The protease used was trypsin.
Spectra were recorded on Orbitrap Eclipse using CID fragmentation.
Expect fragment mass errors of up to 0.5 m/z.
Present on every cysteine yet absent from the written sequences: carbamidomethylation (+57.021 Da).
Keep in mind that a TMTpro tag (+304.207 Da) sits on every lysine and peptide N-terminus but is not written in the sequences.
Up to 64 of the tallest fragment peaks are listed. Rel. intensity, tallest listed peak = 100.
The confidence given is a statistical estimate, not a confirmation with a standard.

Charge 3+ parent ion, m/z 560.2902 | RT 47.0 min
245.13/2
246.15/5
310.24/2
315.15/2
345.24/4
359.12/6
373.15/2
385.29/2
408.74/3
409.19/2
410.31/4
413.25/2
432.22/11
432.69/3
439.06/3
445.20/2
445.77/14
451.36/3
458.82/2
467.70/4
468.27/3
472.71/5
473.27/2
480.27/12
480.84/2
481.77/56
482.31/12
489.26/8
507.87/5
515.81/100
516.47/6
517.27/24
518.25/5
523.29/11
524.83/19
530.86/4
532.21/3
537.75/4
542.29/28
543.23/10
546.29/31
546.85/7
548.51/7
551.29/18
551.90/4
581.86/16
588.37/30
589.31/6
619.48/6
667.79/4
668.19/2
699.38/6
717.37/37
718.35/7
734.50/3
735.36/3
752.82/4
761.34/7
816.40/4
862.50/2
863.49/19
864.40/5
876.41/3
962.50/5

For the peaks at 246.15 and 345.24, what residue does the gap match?
A residue mass of 99.07, that of valine (V), matches the observed gap of 99.09.

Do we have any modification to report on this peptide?
Nope.

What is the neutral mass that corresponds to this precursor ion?
Take the m/z, subtract 1.00728, multiply what remains by 3, and you get 1677.849 Da.

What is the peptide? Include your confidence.
QSVDEVEADGVAR (99%)

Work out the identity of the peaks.
481.77 [b6^2], 717.37 [y7 or b11^2], 546.29 [b7^2], 588.37 [y6], 517.27 [y5], 863.49 [b5], 581.86 [b8^2], 432.22 [b5^2], 619.48 [b3], 589.31 [y6 iso1], 962.50 [b6], 864.40 [b5 iso1], 246.15 [y2], 518.25 [y5 iso1], 345.24 [y3], 530.86 [y10^2], 816.40 [y8], 408.74 [y8^2], 734.50 [b4], 385.29 [y4-NH3]